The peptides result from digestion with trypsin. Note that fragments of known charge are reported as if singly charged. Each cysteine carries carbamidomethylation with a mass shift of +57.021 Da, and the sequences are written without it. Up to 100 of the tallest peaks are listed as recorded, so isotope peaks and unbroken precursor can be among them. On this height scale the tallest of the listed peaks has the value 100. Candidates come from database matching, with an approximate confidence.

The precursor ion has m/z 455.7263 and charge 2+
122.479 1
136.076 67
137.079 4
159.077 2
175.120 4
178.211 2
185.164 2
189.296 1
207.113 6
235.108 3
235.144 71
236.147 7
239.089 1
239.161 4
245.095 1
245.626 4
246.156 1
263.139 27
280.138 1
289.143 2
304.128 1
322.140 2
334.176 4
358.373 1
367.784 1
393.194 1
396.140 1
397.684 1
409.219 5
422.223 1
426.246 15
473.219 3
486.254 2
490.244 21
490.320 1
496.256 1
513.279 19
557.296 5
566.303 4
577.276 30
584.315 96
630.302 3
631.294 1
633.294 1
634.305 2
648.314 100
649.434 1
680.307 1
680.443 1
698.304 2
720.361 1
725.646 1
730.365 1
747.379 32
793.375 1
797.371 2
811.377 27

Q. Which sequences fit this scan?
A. VYASPM[Oxidation]AR
ID confidence: 0.99

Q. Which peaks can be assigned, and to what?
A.
  175.120 y(1)
  246.156 y(2)
  393.194 y(3)
  490.244 y(4)
  245.626 y(4)(2+)
  577.276 y(5)
  289.143 y(5)(2+)
  648.314 y(6)
  811.377 y(7)
  263.139 b(2)
  334.176 b(3)
  426.246 y(4)-64
  473.219 y(4)-17
  513.279 y(5)-64
  280.138 y(5)-18(2+)
  584.315 y(6)-64
  630.302 y(6)-18
  631.294 y(6)-17
  747.379 y(7)-64
  793.375 y(7)-18
  235.144 a(2)
  159.077 internal AS
  207.113 internal YA-28
  235.108 internal YA
  245.095 internal PM[Oxidation]
  304.128 internal YAS-18
  322.140 internal YAS
  136.076 immonium Y
  137.079 immonium Y 13C
  236.147 a(2) 13C

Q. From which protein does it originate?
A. dihydrolipoyllysine-residue acetyltransferase (SFRICE_021800, A0A2H1W3Q8, Spodoptera frugiperda), residues 212 to 219; it is shared, with other genes numbering 2.

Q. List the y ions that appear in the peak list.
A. y1, y2, y3, y4, y5, y6 and y7.

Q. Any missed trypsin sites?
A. No missed cleavages.

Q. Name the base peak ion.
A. You are looking at y(6) at m/z 648.314, which corresponds to the last 6 residues (ASPMAR), charge 1+.